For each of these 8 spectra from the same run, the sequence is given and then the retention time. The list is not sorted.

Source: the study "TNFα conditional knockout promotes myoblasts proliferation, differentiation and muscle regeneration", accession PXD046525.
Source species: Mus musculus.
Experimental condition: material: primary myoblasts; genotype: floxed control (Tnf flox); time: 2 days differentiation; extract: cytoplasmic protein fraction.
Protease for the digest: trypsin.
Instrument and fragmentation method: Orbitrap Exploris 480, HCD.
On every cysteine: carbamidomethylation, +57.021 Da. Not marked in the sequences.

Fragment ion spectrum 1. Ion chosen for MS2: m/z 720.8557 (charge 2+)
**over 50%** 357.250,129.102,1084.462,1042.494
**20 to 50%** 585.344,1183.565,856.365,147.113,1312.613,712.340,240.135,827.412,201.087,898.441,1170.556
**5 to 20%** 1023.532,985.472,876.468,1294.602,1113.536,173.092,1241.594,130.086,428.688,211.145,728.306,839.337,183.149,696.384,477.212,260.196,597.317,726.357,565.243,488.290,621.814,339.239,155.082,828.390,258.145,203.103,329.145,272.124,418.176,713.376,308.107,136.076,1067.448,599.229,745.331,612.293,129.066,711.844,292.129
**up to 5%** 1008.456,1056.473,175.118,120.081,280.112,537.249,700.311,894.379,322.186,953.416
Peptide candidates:
1. KECFYQPMPLK [99%]
Fragment annotation: 120.081 immonium F; 129.102 y_1-H2O; 130.086 y_1-NH3; 136.076 immonium Y; 147.113 y_1; 183.149 internal PL-CO; 211.145 internal PL; 240.135 b_2-H2O; 258.145 b_2; 260.196 y_2; 280.112 internal CF-CO; 292.129 internal YQ; 308.107 internal CF; 339.239 y_3-H2O; 357.250 y_3; 418.176 b_3; 428.688 b_6^2; 477.212 b_7^2; 488.290 y_4; 537.249 a_4; 565.243 b_4; 585.344 y_5; 599.229 internal CFYQ; 700.311 a_5; 711.844 p-H2O^2; 712.340 p-NH3^2; 728.306 b_5; 839.337 b_6-NH3; 856.365 b_6; 876.468 y_7; 953.416 b_7; 1023.532 y_8; 1084.462 b_8; 1183.565 y_9; 1294.602 b_10; 1312.613 y_10
tR = 39.2 min

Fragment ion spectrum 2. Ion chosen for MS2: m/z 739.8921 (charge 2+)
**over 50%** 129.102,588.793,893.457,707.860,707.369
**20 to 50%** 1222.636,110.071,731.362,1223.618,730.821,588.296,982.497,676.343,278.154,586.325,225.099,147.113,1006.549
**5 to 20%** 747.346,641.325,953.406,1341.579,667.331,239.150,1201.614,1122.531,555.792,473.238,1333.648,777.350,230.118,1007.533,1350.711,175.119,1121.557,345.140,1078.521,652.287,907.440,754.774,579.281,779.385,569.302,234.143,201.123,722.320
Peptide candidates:
1. KQTDIPNKFEMK [99%]
Fragment annotation: 129.102 y_1-H2O; 147.113 y_1; 239.150 b_2-H2O; 278.154 y_2; 345.140 internal QTD; 473.238 b_4; 569.302 b_5-NH3; 586.325 b_5; 667.331 y_11-NH3^2; 731.362 p-NH3^2; 747.346 internal PNKFEM; 779.385 y_6-NH3; 893.457 y_7; 1006.549 y_8; 1121.557 y_9; 1201.614 b_10; 1222.636 y_10; 1333.648 y_11-NH3
tR = 20.9 min

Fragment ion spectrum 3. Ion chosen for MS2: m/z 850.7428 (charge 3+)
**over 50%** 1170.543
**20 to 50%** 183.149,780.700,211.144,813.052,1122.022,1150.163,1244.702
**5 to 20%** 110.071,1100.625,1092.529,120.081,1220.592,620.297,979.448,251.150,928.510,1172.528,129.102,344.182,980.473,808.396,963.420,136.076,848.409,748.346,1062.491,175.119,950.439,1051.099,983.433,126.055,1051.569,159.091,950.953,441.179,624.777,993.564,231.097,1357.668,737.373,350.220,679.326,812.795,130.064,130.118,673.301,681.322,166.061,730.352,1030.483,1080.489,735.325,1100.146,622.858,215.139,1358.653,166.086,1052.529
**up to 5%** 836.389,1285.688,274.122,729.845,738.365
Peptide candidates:
1. LPPPMDCPTALHQLMLDCWVR [99%]
Fragment annotation: 110.071 immonium H; 159.091 immonium W; 175.119 y_1; 183.149 a_2; 211.144 b_2; 251.150 internal LH; 441.179 internal PPMD; 620.297 y_4; 679.326 y_10^2; 729.845 b_13^2; 730.352 b_13^2+i; 735.325 y_5; 748.346 y_18^3; 780.700 y_19^3; 813.052 y_20^3; 848.409 y_6; 979.448 y_7; 1080.489 b_10; 1092.529 y_8; 1122.022 y_18^2; 1170.543 y_19^2; 1220.592 y_9
tR = 83.8 min

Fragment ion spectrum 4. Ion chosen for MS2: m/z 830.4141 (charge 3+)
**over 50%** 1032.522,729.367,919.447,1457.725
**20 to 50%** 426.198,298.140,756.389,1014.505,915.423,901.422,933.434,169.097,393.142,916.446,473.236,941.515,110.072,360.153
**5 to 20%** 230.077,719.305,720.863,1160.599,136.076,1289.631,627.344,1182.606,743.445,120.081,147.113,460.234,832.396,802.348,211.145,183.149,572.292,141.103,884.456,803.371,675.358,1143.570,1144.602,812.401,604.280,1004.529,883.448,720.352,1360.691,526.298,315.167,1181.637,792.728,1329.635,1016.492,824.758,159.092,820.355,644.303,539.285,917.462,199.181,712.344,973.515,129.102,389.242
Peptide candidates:
1. IPFDLMDTVPAEQLYETHLEK [99%]
Fragment annotation: 110.072 immonium H; 120.081 immonium F; 129.102 y_1-H2O; 136.076 immonium Y; 141.103 internal PA-CO; 147.113 y_1; 169.097 internal PA; 183.149 a_2; 211.145 b_2; 298.140 internal PAE; 360.153 internal PFD; 389.242 y_3; 426.198 internal PAEQ; 460.234 y_7^2; 473.236 b_4; 526.298 y_4; 539.285 internal PAEQL; 572.292 y_9-NH3^2; 604.280 internal PFDLM; 627.344 y_5; 719.305 internal PFDLMD; 720.352 y_12-H2O^2; 720.863 y_12-NH3^2; 729.367 y_12^2; 756.389 y_6; 832.396 b_7; 915.423 b_8-H2O; 919.447 y_7; 933.434 b_8; 1014.505 b_9-H2O; 1032.522 b_9; 1143.570 y_9-NH3; 1160.599 y_9; 1182.606 b_11-H2O; 1289.631 y_10; 1329.635 b_12; 1360.691 y_11; 1457.725 b_13
tR = 83.1 min

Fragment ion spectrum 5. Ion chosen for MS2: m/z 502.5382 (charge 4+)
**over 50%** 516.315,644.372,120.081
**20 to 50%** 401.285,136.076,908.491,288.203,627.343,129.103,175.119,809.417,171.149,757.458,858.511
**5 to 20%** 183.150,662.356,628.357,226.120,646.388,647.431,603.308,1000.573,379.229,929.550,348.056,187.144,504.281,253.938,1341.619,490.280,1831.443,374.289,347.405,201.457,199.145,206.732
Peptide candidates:
1. LKQEYFVVAATLQDIIR [99%]
Fragment annotation: 120.081 immonium F; 136.076 immonium Y; 171.149 internal VV-CO; 175.119 y_1; 199.145 internal VV; 288.203 y_2; 379.229 y_6^2; 401.285 y_3; 504.281 b_8^2; 516.315 y_4; 627.343 y_5-NH3; 644.372 y_5; 662.356 b_5; 757.458 y_6; 809.417 b_6; 858.511 y_7; 908.491 b_7; 929.550 y_8; 1000.573 y_9
tR = 85.7 min

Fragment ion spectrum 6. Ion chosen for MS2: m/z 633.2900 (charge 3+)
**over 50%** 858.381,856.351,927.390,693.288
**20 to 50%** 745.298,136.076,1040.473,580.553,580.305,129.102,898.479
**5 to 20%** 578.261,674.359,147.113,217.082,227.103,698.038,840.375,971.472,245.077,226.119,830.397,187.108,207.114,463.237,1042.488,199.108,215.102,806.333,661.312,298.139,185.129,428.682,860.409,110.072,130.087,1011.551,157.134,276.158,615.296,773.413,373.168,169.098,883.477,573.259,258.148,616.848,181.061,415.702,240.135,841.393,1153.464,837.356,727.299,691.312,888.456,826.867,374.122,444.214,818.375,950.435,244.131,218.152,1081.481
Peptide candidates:
1. DKEAEDGIIAYDDCGVK [99%]
Fragment annotation: 129.102 y_1-H2O; 130.087 y_1-NH3; 136.076 immonium Y; 147.113 y_1; 157.134 internal IA-CO; 185.129 internal IA; 217.082 internal ED-CO; 226.119 b_2-H2O; 227.103 b_2-NH3; 240.135 internal KE-H2O; 244.131 b_2; 245.077 internal ED; 258.148 internal KE; 373.168 b_3; 428.682 y_7^2; 444.214 b_4; 463.237 y_4; 573.259 b_5; 578.261 y_5; 693.288 y_6; 727.299 b_7-H2O; 745.298 b_7; 840.375 b_8-H2O; 856.351 y_7; 858.381 b_8; 927.390 y_8; 971.472 b_9; 1040.473 y_9; 1042.488 b_10
tR = 36.7 min

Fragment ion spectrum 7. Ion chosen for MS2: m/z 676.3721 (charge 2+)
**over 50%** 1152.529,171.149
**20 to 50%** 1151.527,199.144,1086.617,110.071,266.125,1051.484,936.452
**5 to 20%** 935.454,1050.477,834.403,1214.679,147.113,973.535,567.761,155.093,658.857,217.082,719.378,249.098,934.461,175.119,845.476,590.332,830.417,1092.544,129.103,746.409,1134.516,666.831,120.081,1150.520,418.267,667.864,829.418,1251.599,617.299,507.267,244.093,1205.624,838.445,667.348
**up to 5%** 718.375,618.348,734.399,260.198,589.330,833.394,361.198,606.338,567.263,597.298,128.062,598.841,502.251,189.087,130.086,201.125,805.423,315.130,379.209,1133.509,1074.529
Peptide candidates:
1. HQLQVQAESALK [99%]
Fragment annotation: 110.071 immonium H; 129.103 y_1-H2O; 130.086 y_1-NH3; 147.113 y_1; 249.098 b_2-NH3; 260.198 y_2; 266.125 b_2; 361.198 b_3-H2O; 379.209 b_3; 418.267 y_4; 502.251 b_9-H2O^2; 507.267 b_4; 598.841 y_11-H2O^2; 606.338 b_5; 618.348 y_6; 667.864 p-NH3^2; 734.399 b_6; 746.409 y_7; 845.476 y_8; 973.535 y_9; 1074.529 b_10-H2O; 1086.617 y_10; 1092.544 b_10; 1205.624 b_11; 1214.679 y_11
tR = 22.2 min

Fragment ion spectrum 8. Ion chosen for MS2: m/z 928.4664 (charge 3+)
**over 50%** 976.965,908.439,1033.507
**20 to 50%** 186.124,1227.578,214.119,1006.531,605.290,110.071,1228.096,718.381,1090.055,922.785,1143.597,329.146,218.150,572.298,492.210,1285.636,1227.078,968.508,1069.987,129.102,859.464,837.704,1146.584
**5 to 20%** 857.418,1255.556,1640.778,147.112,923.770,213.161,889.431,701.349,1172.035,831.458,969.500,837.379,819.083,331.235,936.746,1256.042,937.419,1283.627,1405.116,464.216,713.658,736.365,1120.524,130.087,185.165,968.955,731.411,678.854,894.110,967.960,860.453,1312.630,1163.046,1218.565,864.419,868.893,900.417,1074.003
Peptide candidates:
1. NVDYLLIHGTADDNVHFQNSAQIAK [99%]
Fragment annotation: 110.071 immonium H; 129.102 y_1-H2O; 130.087 y_1-NH3; 147.112 y_1; 186.124 a_2; 214.119 b_2; 218.150 y_2; 329.146 b_3; 331.235 y_3; 464.216 a_4; 492.210 b_4; 572.298 y_10^2; 605.290 b_5; 678.854 y_12^2; 701.349 b_6-NH3; 718.381 b_6; 731.411 y_7; 736.365 y_13^2; 819.083 y_22^3; 831.458 b_7; 859.464 y_8; 889.431 b_16^2; 908.439 y_17^2; 922.785 p-NH3^3; 967.960 y_18-H2O^2; 968.508 b_8; 976.965 y_18^2; 1006.531 y_9; 1033.507 y_19^2; 1090.055 y_20^2; 1143.597 y_10; 1146.584 y_21^2; 1163.046 b_21^2; 1218.565 b_22-NH3^2; 1227.078 b_22^2; 1227.578 b_22^2+i; 1283.627 b_23^2; 1285.636 y_23^2; 1312.630 b_12; 1640.778 b_15
tR = 57.2 min